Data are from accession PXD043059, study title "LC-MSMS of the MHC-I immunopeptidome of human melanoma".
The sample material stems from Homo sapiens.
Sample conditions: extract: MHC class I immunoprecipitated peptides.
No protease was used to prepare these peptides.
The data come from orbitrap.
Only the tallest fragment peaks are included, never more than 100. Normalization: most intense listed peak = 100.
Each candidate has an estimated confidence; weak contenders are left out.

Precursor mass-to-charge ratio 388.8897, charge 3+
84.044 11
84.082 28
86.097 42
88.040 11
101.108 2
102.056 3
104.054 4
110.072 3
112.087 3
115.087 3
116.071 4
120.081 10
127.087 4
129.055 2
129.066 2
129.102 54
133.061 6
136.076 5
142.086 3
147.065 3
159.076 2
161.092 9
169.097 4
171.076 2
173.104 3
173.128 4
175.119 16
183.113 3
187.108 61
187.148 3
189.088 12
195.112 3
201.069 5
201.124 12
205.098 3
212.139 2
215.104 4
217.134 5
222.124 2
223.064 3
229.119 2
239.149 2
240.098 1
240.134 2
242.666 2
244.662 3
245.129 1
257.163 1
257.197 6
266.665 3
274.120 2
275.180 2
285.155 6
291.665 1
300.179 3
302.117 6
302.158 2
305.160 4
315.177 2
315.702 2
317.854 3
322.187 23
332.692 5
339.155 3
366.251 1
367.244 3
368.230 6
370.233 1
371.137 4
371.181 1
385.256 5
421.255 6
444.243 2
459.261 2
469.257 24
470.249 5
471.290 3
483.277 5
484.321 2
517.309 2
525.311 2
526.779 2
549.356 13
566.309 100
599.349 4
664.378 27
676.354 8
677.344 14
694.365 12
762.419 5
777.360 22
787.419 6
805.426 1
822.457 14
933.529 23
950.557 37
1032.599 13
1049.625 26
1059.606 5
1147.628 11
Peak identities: y1 (175.119), y2 (322.187), y3 (469.257), y4 (566.309), y5 (694.365), y6 (822.457), y7 (950.557), y8 (1049.625), y8^2+ (525.311), b2 (215.104), b4 (471.290), b5 (599.349), b5^2+ (300.179), y2-17 (305.160), y5-17 (677.344), y6-17 (805.426), y7-17 (933.529), y8-17 (1032.599), b5-17^2+ (291.665), a1 (88.040), a2 (187.108), internal PF-28 (217.134), internal PF (245.129), internal KQ (257.163), internal KK (257.197), internal KKQ (385.256), internal VKKQ (484.321), Q-17 immonium (84.044), K-17 immonium (84.082), K immonium (101.108), R-17 immonium (112.087), F immonium (120.081)
Likeliest peptide: DVKKQPFFR
Posterior probability: 0.99
Formula: C55H85N15O13 | Explained intensity: 54% | Cleavages seen: 8 of 8 | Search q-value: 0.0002 | From protein: Serine/threonine-protein kinase N1 (PKN1, Q16512) | Taxon: Homo sapiens